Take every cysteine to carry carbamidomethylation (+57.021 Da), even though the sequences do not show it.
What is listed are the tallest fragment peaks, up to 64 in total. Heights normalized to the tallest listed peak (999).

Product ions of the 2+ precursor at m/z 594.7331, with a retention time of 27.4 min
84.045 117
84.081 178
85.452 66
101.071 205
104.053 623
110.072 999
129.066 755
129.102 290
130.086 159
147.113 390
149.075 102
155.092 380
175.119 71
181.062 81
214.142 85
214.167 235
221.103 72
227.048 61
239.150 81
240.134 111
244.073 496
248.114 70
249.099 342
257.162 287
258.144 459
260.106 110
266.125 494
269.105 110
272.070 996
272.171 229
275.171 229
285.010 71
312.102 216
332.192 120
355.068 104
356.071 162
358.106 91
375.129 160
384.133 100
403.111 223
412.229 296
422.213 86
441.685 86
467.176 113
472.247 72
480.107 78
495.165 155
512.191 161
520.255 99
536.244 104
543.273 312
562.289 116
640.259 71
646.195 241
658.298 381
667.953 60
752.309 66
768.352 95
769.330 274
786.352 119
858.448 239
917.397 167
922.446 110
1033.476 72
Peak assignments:
ion	m/z
y1 +K	147.113
y2 +Q	275.171
y3 +H	412.229
y4 +M	543.273
y5 +D	658.298
y6 +Q	786.352
y7 +M	917.397
b2 +[Gln->pyro-Glu]-QC	272.070
b3 +M	403.111
b5 +QD	646.195
y1-H2O	129.102
y1-NH3	130.086
y2-H2O	257.162
y2-NH3	258.144
y6-H2O	768.352
y6-NH3	769.330
a1	84.045
a2	244.073
internal MQ	260.106
internal HQ	266.125
internal MH	269.105
internal DMH	384.133
internal QDMH	512.191
K-NH3 immonium	84.081
Q immonium	101.071
M immonium	104.053
H immonium	110.072
Proposed peptides: {"[Gln->pyro-Glu]-QCMQDMHQK": 0.99}
Elemental formula: C46H73N15O16S3 | Calculated mass: 1187.4522 Da | Intensity explained: 62% | Bonds covered: 7 of 8

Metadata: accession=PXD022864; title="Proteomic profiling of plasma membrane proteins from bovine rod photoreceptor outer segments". Organisms in this study: Bos taurus and Mus musculus. Recorded for this sample: material: retina serial section; section number: 2. For digestion, trypsin was used. Acquisition details: instrument Q Exactive HF, fragmentation HCD.